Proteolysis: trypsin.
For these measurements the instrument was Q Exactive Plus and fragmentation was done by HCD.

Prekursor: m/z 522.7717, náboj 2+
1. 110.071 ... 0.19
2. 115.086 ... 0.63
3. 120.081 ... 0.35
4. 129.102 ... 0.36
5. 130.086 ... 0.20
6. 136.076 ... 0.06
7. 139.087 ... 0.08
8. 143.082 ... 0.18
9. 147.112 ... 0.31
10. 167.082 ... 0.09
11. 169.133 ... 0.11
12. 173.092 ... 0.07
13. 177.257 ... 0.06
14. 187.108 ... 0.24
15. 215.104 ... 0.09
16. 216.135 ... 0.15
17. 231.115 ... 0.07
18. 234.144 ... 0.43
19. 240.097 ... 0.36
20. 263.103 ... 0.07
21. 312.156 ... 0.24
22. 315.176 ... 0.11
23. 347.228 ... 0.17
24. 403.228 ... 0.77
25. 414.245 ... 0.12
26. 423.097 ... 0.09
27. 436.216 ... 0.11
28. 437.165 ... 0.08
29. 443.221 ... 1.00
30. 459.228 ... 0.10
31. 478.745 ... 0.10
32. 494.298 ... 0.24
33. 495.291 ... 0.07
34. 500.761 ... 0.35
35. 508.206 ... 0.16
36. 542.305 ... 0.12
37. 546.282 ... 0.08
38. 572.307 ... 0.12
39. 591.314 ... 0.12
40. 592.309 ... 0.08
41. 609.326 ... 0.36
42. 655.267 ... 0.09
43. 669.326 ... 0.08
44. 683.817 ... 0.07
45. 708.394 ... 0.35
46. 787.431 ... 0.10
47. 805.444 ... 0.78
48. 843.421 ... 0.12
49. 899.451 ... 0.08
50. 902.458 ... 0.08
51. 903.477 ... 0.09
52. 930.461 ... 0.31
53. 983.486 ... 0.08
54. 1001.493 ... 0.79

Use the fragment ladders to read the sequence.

Given a precursor m/z of 522.7717 and a charge of 2+, the neutral mass equals 1043.529 Da.

Starting from water plus a proton (19.018), the y series reads from the C-terminus:
y1 147.112: +128.094 = K
y2 234.144: +87.032 = S
y3 347.228: +113.084 = L/I
y4 494.298: +147.070 = F
y5 609.326: +115.028 = D
y6 708.394: +99.068 = V
y7 805.444: +97.050 = P
y8 902.458: +97.014 = N(-17.03)
Between the last y ion and the whole peptide (MH+): 142.08 = maybe A + A

Series: b; read from: N-terminus; start: a proton (1.007):
b2 143.082: +142.075 = maybe A + A
b3 240.097: +97.015 = N(-17.03)
b5 436.216: +196.119 = tentatively P + V, order unknown

That gives {142.075}N(-nh3)PVDFLSK; these steps do not settle the rest. L = Leu or Ile.

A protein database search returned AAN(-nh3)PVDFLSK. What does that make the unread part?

142.075: AA, 142.074 by calculation
The whole peptide comes to 1043.529 Da, against 1043.529 measured.

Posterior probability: 0.90
Assignments:
  147.112 y1
  234.144 y2
  347.228 y3
  494.298 y4
  609.326 y5
  708.394 y6
  805.444 y7
  403.228 y7++
  902.458 y8
  143.082 b2
  240.097 b3
  436.216 b5
  129.102 y1-H2O
  130.086 y1-NH3
  216.135 y2-H2O
  591.314 y5-H2O
  787.431 y7-H2O
  443.221 y8-NH3++
  478.745 y9-NH3++
  115.086 a2
  187.108 int. VD-CO
  215.104 int. VD
  263.103 int. DF
  312.156 int. PVD
  572.307 int. PVDFL
  120.081 immonium F